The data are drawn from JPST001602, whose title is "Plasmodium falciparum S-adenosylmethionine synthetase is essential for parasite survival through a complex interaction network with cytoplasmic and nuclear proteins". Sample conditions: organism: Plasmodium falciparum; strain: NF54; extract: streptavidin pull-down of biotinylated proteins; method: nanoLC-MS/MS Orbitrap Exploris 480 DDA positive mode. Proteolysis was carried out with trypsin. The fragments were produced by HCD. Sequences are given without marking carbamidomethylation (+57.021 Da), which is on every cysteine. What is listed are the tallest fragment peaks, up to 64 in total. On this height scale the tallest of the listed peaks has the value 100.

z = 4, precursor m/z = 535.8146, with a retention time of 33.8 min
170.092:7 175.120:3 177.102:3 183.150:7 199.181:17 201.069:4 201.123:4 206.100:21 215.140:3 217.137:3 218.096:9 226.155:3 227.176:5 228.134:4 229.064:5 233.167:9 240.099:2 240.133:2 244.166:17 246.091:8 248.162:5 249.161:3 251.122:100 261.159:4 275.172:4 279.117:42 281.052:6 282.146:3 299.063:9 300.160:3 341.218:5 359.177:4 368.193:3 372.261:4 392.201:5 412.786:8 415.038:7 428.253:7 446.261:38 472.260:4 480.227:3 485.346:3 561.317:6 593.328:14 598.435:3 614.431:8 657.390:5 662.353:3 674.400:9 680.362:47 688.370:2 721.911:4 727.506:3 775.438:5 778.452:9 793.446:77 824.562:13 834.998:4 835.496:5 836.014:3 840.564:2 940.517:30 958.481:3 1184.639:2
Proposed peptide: IINMILESEEKEILIKPK (0.99)
Molecular formula: C97H170N22O29S
Calculated monoisotopic mass: 2139.2225 Da
Share of listed intensity explained: 14%
Fragment assignments: 244.166: y2 | 199.181: a2 | 778.452: y13^2 | 835.496: y14^2 13C | 341.218: b3 | 657.390: y11^2 | 227.176: b2 | 472.260: b4 | 834.998: y14^2 | 721.911: y12^2 | 372.261: y3 | 226.155: y2-18 | 598.435: y5 | 485.346: y4 | 840.564: y7
Probable second peptide in the scan: MFLSFPTTK (2+, m/z 536.28): 248.162: y2 | 279.117: b2 | 392.201: b3 | 446.261: y4 | 593.328: y5 | 680.362: y6 | 793.446: y7 | 940.517: y8